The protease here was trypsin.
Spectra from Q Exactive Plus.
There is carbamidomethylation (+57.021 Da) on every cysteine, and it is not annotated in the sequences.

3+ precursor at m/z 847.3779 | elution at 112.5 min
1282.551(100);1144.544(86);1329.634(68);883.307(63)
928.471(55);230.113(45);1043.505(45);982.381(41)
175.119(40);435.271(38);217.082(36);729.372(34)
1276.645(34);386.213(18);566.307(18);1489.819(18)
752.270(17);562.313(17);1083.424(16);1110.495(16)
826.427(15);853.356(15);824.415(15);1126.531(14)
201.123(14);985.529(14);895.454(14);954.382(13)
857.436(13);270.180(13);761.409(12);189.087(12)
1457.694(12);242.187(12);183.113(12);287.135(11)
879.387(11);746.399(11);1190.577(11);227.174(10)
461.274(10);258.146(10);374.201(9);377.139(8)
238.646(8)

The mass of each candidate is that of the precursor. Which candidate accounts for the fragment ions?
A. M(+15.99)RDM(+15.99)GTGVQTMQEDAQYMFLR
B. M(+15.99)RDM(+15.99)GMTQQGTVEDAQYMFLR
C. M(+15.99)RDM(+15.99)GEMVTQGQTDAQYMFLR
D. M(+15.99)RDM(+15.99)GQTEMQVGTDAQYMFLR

(C)

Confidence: very likely
Assignments: y1+ (175.119), y3+ (435.271), y4+ (566.307), y5+ (729.372), y6+ (857.436), y7+ (928.471), y8+ (1043.505), y9+ (1144.544), y11+ (1329.634), y12+ (1457.694), b6+ (752.270), b7+ (883.307), b8+ (982.381), b9+ (1083.424), y9-H2O+ (1126.531), a8+ (954.382), VT-H2O internal (183.113), TD-CO internal (189.087), VT internal (201.123), TD internal (217.082), TQ internal (230.113), TQG internal (287.135)